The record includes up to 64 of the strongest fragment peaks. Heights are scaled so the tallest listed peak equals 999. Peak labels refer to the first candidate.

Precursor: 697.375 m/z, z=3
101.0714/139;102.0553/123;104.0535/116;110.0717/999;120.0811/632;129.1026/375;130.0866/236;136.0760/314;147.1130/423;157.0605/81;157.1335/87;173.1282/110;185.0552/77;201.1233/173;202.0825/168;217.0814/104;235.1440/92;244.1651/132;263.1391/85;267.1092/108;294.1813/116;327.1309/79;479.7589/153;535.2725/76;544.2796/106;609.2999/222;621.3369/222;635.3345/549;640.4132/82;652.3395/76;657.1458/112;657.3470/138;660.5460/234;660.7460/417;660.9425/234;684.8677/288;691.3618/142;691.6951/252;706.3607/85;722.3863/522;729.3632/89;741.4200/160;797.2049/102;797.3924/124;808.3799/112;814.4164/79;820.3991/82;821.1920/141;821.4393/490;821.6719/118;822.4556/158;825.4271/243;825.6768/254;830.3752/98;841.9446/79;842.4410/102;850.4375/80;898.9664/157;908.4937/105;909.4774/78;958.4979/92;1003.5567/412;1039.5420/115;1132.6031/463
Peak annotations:
147.1130,y(1) +K
294.1813,y(2) +F
609.2999,y(5) +SNN
722.3863,y(6) +I
479.7589,y(8)^2 +HV
544.2796,y(9)^2 +E
640.4132,b(6)
1003.5567,b(9) +TFD
1132.6031,b(10) +E
635.3345,b(11)^2 +H
684.8677,b(12)^2 +V
841.9446,b(15)^2 +ISN
898.9664,b(16)^2 +N
129.1026,y(1)-H2O
130.0866,y(1)-NH3
535.2725,y(9)-H2O^2
691.3618,precursor-H2O^3
691.6951,precursor-NH3^3
173.1282,int VT-CO
201.1233,int VT
202.0825,int SN
267.1092,int EH
102.0553,immonium E
110.0717,immonium H
120.0811,immonium F
842.4410,b(15)^2 isotope
Putative IDs:
1. ASRLIVTFDEHVISNNFK, very high, 99%
PTMs: none
Molecular formula: C94H148N26O28
Intensity explained: 56%
Cleavages seen: 9 of 17
Observed mass: 2089.103 Da

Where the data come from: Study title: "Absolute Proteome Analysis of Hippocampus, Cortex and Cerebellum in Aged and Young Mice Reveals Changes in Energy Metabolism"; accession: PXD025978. This one is from Mus musculus. Sample details: strain: C57BL/10J; extract: SDS lysate, MED FASP LysC and trypsin digest. Digestion protease: trypsin. Spectra from Q Exactive HF, fragmentation method HCD.